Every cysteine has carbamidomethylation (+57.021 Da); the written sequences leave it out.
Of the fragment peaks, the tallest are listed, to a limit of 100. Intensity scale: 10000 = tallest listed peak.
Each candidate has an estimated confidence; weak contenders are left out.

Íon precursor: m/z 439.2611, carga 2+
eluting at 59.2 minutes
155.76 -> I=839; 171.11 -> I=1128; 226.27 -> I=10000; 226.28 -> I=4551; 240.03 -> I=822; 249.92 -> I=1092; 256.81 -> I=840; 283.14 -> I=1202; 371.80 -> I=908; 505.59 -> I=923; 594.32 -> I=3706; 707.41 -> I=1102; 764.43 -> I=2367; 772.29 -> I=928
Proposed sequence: LGIAAASFK, probability 90%
Monoisotopic mass: 876.5069 Da
Matched intensity: 27%
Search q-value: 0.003
Peak annotations: 594.32: y6, 707.41: y7, 764.43: y8, 171.11: b2

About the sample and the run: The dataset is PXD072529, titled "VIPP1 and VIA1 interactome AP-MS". Species in the dataset: Synechocystis sp. PCC 6803 and Chlamydomonas reinhardtii. Experimental condition: extract: co-immunoprecipitation eluate, in-gel trypsin digest. Proteolysis: trypsin. Ions fragmented via HCD.